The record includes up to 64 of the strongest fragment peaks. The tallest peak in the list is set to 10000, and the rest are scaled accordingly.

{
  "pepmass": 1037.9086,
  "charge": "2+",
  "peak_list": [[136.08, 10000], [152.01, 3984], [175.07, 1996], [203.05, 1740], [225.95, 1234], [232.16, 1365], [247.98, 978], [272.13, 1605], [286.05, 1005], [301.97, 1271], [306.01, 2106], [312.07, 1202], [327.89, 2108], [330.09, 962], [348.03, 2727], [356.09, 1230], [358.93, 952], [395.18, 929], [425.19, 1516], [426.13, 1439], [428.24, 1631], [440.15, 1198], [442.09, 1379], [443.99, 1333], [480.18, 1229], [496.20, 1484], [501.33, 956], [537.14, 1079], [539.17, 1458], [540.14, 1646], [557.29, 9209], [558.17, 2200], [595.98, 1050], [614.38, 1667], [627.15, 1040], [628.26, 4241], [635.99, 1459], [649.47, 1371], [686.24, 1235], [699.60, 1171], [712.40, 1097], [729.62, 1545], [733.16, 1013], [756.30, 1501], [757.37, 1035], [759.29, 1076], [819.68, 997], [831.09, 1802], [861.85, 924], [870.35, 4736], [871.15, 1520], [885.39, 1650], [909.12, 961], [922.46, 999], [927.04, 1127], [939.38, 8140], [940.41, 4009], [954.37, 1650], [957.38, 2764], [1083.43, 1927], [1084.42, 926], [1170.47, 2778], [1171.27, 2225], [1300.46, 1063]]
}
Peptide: SDVDSSSESES(ph)EGAAPSTPR, medium or SDVDSSSES(ph)ESEGAAPSTPR, very low or SDVDSSS(ph)ESESEGAAPSTPR, very low
Source protein: Treacle protein (Tcof1, O08784)
Position in protein: 603-622
Annotated peaks for the leading candidate:
272.13: y2
557.29: y5
628.26: y6
756.30: y8
885.39: y9
203.05: b2
301.97: b3
954.37: y10-98
1083.43: y11-98
1170.47: y12-98
175.07: y1 or a2
558.17: y5+i
1084.42: y11-98+i
1171.27: y12-98+i

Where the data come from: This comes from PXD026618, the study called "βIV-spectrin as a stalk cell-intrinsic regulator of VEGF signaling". Sample source (organism): Mus musculus. The experiment used Orbitrap Fusion Lumos as its mass spectrometer. Fragments were measured at unit resolution, so match them within 0.5 m/z.